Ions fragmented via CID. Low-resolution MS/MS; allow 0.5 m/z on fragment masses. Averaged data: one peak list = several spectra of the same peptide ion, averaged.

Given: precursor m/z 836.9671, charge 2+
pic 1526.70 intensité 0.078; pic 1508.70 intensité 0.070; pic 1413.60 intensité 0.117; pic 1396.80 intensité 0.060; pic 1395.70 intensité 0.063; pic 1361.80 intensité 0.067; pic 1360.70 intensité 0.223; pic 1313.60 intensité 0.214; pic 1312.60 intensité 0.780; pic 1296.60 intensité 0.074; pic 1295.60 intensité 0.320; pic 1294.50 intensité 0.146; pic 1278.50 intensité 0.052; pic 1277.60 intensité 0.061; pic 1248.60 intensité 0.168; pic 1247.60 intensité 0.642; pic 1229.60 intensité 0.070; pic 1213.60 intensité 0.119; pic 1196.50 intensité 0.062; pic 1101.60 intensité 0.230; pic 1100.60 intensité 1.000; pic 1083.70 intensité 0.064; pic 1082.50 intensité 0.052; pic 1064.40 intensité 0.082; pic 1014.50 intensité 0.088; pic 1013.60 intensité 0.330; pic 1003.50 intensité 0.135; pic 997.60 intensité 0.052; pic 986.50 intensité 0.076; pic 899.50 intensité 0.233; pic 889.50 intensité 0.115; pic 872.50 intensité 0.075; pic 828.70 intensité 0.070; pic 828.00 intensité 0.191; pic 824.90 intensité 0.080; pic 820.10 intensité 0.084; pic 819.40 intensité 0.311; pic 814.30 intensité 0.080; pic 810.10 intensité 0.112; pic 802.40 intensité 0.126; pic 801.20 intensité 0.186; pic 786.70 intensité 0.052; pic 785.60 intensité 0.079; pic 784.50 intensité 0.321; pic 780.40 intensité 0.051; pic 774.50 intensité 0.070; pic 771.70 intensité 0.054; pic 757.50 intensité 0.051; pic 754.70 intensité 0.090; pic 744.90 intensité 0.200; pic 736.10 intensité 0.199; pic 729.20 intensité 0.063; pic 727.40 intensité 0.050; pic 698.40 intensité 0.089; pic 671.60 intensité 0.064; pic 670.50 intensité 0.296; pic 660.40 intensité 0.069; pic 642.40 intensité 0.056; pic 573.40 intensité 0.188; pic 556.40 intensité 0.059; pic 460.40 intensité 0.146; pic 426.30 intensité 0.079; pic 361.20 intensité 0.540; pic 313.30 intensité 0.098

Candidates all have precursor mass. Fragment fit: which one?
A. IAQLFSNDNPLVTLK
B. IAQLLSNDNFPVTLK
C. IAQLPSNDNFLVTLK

Final answer: A, IAQLFSNDNPLVTLK. Matched b and y ions stand at 22 for A, 12 for B and 14 for C.

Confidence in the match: very high
Peaks accounted for: 313.30 = b3; 361.20 = y3; 426.30 = b4; 460.40 = y4; 573.40 = y5 or b5; 642.40 = b6-H2O; 660.40 = b6; 670.50 = y6; 671.60 = y6 isotope; 736.10 = y13-H2O 2+; 744.90 = y13 2+; 757.50 = b7-NH3; 774.50 = b7; 780.40 = y14 2+; 784.50 = y7; 785.60 = y7 isotope; 828.00 = p-H2O 2+; 872.50 = b8-NH3; 889.50 = b8; 899.50 = y8; 986.50 = b9-NH3; 1003.50 = b9; 1013.60 = y9; 1014.50 = y9 isotope; 1100.60 = y10; 1101.60 = y10 isotope; 1196.50 = b11-NH3; 1213.60 = b11; 1229.60 = y11-H2O; 1247.60 = y11; 1248.60 = y11 isotope; 1295.60 = b12-NH3; 1296.60 = b12-NH3 isotope; 1312.60 = b12; 1313.60 = b12 isotope; 1360.70 = y12; 1361.80 = y12 isotope; 1395.70 = b13-H2O; 1413.60 = b13; 1508.70 = b14-H2O; 1526.70 = b14